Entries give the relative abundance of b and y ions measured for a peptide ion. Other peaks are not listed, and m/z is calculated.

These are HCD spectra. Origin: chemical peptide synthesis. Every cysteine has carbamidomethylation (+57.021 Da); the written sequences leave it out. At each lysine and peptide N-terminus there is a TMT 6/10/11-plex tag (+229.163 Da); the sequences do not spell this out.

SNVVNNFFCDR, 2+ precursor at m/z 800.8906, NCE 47
[175.1190,100] y1 / [290.1459,11] y2 / [317.2022,47] b1 / [431.2452,99] b2 / [450.1765,8] y3 /
[530.3136,79] b3 / [597.2449,8] y4 / [629.3820,32] b4 / [743.4249,27] b5 / [744.3134,4] y5 /
[857.4678,13] b6 / [972.3992,5] y7 / [1071.4677,4] y8

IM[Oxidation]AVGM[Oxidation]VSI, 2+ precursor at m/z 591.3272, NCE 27
[132.1019,9] y1 / [219.1339,69] y2 / [318.2024,9] y3 / [343.2543,2] b1 / [490.2897,4] b2 /
[522.2592,2] y5 / [561.3268,9] b3 / [660.3952,47] b4 / [717.4167,56] b5 / [864.4521,100] b6 /
[963.5205,50] b7 / [1050.5525,5] b8

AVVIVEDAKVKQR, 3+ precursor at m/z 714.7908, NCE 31
[175.1190,25] y1 / [301.2073,15] b1 / [303.1775,2] y2 / [400.2757,14] b2 / [499.3441,12] b3 /
[558.8845,3] y5++ / [594.4031,100] y6++ / [612.4282,11] b4 / [651.9165,13] y7++ / [660.4354,3] y3 /
[692.4342,6] b9++ / [711.4966,5] b5 / [716.4378,3] y8++ / [741.9684,2] b10++ / [822.5141,8] y10++ /
[872.0483,14] y11++ / [921.5825,15] y12++ / [955.5662,23] b7 / [984.6266,12] b12++

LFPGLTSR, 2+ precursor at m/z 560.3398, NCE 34
[175.1190,59] y1 / [262.1510,9] y2 / [315.6821,3] y6++ / [343.2543,100] b1 / [363.1987,3] y3 /
[389.2163,1] y7++ / [476.2827,2] y4 / [490.3227,88] b2 / [533.3042,7] y5 / [587.3754,2] b3 /
[630.3569,73] y6 / [644.3969,30] b4 / [757.4810,30] b5 / [777.4254,48] y7 / [858.5287,14] b6 /
[945.5607,11] b7

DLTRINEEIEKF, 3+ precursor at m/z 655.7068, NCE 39
[166.0863,10] y1 / [345.1971,100] b1 / [358.2186,48] b4++ / [414.7607,3] b5++ / [458.2812,62] b2 /
[471.7821,19] b6++ / [523.3442,88] y2 / [536.3034,38] b7++ / [559.3289,36] b3 / [600.8247,89] b8++ /
[652.3867,98] y3 / [657.3668,21] b9++ / [703.8957,5] y9++ / [715.4300,7] b4 / [721.8881,49] b10++ /
[754.4196,5] y10++ / [765.4708,55] y4 / [810.9615,52] y11++ / [894.5134,30] y5 / [942.5570,5] b6 /
[1023.5560,11] y6 / [1071.5996,8] b7 / [1137.5989,13] y7 / [1200.6422,18] b8 / [1250.6830,8] y8 /
[1313.7262,4] b9 / [1442.7688,12] b10

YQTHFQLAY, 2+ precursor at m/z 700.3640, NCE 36
[182.0812,5] y1 / [253.1183,3] y2 / [366.2024,80] y3 / [380.2030,97] b4++ / [393.2336,7] b1 /
[453.7372,51] b5++ / [517.7665,100] b6++ / [521.2921,22] b2 / [574.3085,11] b7++ / [609.8271,2] b8++ /
[622.3398,65] b3 / [759.3987,58] b4 / [906.4671,17] b5 / [1034.5258,4] b6

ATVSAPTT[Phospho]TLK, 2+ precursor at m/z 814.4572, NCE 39
[301.2073,48] b1 / [376.2757,100] y1 / [402.2550,49] b2 / [489.3598,16] y2 / [501.3234,29] b3 /
[588.3555,59] b4 / [590.4075,19] y3 / [659.3926,47] b5 / [857.4930,4] b7

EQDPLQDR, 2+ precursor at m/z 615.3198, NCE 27
[175.1190,18] y1 / [359.2128,4] b1 / [487.2714,1] b2 / [602.2983,100] b3 / [628.3413,95] y5 /
[812.4351,2] b5 / [1055.5206,6] b7

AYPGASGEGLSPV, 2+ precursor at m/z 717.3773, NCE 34
[215.1390,100] y2 / [301.2073,7] b1 / [302.1711,21] y3 / [464.2707,26] b2 / [601.3192,5] y6 /
[618.3448,6] b4 / [689.3820,19] b5 / [776.4140,12] b6 / [833.4355,7] b7 / [962.4781,14] b8 /
[1019.4995,30] b9 / [1132.5836,19] b10 / [1219.6156,25] b11

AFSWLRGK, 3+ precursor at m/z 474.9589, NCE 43
[295.2028,5] y3++ / [301.2073,53] b1 / [351.7448,5] y4++ / [376.2757,24] y1 / [433.2972,100] y2 /
[444.7845,4] y5++ / [448.2757,54] b2 / [488.3005,7] y6++ / [495.7898,9] b6++ / [524.3005,2] b7++ /
[535.3077,96] b3 / [561.8347,14] y7++ / [721.3871,23] b4 / [834.4711,5] b5 / [975.5937,2] y6

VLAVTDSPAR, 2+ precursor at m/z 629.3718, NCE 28
[175.1190,12] y1 / [329.2386,25] b1 / [343.2088,4] y3 / [430.2408,100] y4 / [442.3227,13] b2 /
[513.3598,13] b3 / [545.2678,1] y5 / [612.4282,12] b4 / [646.3155,5] y6 / [713.4759,3] b5 /
[745.3839,4] y7 / [816.4210,7] y8 / [828.5028,43] b6 / [915.5349,7] b7 / [929.5051,12] y9 /
[1083.6248,3] b9